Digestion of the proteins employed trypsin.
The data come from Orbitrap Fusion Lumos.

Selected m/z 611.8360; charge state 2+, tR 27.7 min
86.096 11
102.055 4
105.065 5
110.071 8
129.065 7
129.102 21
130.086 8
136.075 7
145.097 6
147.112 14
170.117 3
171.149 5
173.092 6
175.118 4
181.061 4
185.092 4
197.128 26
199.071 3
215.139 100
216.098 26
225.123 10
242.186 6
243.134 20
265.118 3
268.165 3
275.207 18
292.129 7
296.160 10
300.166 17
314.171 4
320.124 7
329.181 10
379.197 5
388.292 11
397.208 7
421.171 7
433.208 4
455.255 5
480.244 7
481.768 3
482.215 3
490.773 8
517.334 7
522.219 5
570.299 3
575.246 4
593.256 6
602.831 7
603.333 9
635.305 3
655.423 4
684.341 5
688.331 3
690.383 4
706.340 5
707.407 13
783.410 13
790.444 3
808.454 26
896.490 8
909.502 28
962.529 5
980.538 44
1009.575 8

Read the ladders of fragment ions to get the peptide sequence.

The uncharged mass of the precursor at m/z 611.8360 (2+) is 1221.657 Da.

y-ion ladder, read starting at the C-terminus, from H2O plus a proton (19.018):
y1 147.112: +128.094 = K
y2 275.207: +128.095 = K
y3 388.292: +113.085 = L/I
y4 517.334: +129.042 = E
y5 707.407: +190.073 = W(+3.99)
y6 808.454: +101.047 = T
y7 909.502: +101.048 = T
y8 980.538: +71.036 = A
MH+ - last y ion: 242.13 = perhaps E + L/I, or K + N (order unknown)

b series, read from the N-terminus, beginning at a proton (1.007):
b2 243.134: +242.127 = perhaps E + L/I, or K + N (order unknown)
b3 314.171: +71.037 = A
b? 706.340: +392.169 = a gap that this step does not resolve

Putting the steps together: {242.127}ATTW(+3.99)ELKK. This is not a full sequence. Leu and Ile weigh the same, so both are written L.

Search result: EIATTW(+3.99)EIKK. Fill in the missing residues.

EI accounts for the 242.127 gap (calc. 242.127).
Peptide mass: 1221.661 Da (calculated).

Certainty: 0.90
Fragment assignments: 147.11 = y1, 275.21 = y2, 388.29 = y3, 517.33 = y4, 707.41 = y5, 808.45 = y6, 909.50 = y7, 455.26 = y7++, 980.54 = y8, 490.77 = y8++, 243.13 = b2, 314.17 = b3, 706.34 = b6, 129.10 = y1-H2O, 130.09 = y1-NH3, 690.38 = y5-NH3, 790.44 = y6-H2O, 962.53 = y8-H2O, 481.77 = y8-H2O++, 225.12 = b2-H2O, 296.16 = b3-H2O, 397.21 = b4-H2O, 688.33 = b6-H2O, 102.06 = a1, 215.14 = a2, 602.83 = precursor-H2O++, 145.10 = int AT-CO, 173.09 = int AT, 242.19 = int IK, 292.13 = int TW(+3.99), 320.12 = int W(+3.99)E, 421.17 = int TW(+3.99)E, 433.21 = int W(+3.99)EI, 522.22 = int TTW(+3.99)E, 86.10 = imm L/I, 603.33 = precursor-H2O++ M+1